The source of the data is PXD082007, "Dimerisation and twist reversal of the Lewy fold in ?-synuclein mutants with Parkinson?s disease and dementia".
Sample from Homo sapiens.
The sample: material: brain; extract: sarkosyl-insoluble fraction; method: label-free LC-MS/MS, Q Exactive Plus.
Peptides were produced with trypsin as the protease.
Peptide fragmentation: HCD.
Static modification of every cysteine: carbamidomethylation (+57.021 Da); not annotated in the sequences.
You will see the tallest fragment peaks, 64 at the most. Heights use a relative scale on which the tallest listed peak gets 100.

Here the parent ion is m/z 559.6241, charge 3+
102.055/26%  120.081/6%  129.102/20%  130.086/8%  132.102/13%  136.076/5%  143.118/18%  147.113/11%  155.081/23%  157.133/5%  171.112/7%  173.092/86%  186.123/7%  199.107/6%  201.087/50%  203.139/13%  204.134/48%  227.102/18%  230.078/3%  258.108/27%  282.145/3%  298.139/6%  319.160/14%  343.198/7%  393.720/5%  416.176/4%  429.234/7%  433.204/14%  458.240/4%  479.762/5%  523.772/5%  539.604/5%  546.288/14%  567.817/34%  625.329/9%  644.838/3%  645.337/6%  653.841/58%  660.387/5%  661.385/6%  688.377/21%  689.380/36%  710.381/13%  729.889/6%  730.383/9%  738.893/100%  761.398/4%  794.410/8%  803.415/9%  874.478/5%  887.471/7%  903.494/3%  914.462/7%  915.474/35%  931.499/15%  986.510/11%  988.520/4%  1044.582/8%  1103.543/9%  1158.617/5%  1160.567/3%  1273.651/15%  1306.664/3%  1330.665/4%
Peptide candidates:
#1 AEGLGDGYRLVINDGK (confident)
Elemental formula: C72H117N21O25
Calculated monoisotopic mass: 1675.8529 Da
Error: -1.5 ppm
Share of listed intensity explained: 64%
Bond coverage: 11 of 15
Source protein: Adenosine 5'-monophosphoramidase HINT2 (HINT2, Q9BX68)
Measured neutral mass: 1675.850 Da
Stretches of unproven order: G7-V11
Peak annotations:
immonium E 102.055
y1-H2O 129.102
y1-NH3 130.086
immonium Y 136.076
int GL-CO 143.118
y1 147.113
int GL 171.112
a2 173.092
y2-H2O 186.123
b2 201.087
y2 204.134
int ND 230.078
b3 258.108
y3 319.160
y4-NH3 416.176
y4 433.204
y5 546.288
y10²⁺ 567.817
y11²⁺ 625.329
y12-H2O²⁺ 644.838
y12²⁺ 653.841
y13²⁺ 710.381
y14-H2O²⁺ 729.889
y14-NH3²⁺ 730.383
y14²⁺ 738.893
y15-H2O²⁺ 794.410
y15²⁺ 803.415
y12 1306.664